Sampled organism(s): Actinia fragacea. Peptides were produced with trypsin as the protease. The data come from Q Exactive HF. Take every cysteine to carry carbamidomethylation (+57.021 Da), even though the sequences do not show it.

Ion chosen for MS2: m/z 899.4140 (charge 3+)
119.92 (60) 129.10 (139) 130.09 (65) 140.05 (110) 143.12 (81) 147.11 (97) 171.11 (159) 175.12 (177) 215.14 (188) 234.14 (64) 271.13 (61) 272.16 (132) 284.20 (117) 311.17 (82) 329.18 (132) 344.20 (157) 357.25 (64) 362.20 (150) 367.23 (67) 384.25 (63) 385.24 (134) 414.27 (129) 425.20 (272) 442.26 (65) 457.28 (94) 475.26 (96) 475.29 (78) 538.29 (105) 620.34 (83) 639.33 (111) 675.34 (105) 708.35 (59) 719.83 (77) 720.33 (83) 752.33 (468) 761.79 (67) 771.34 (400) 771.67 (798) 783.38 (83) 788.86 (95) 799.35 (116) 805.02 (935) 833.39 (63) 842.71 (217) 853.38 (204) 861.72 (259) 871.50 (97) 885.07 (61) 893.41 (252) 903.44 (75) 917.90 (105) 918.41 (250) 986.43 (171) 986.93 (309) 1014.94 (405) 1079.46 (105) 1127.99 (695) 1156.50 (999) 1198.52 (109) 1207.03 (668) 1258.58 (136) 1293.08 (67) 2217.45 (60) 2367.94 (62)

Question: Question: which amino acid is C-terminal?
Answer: R, that is, arginine.

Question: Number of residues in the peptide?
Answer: Peptide length = 24 residues.

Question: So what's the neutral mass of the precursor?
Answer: The value is 2695.220 Da, the product of (m/z − 1.00728) and 3.

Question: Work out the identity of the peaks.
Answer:
mz,ion
175.12,y1
475.26,y4
675.34,y6
903.44,y8
1258.58,y11
853.38,y14^2
917.90,y15^2
986.43,y16^2
1014.94,y17^2
1079.46,y18^2
1127.99,y19^2
1156.50,y20^2
1207.03,y21^2
805.02,y21^3
842.71,y22^3
861.72,y23^3
171.11,b2
284.20,b3
385.24,b4
442.26,b5
719.83,b13^2
1198.52,y21-NH3^2
367.23,b4-H2O
143.12,a2
357.25,a4
414.27,a5
893.41,precursor-H2O^3
215.14,int(IT)
272.16,int(GIT)
329.18,int(GITG)
720.33,b13^2 isotope
986.93,y16^2 isotope

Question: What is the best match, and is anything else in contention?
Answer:
1. LGITGPEGHEMCRPEEVEAEATQR - 99%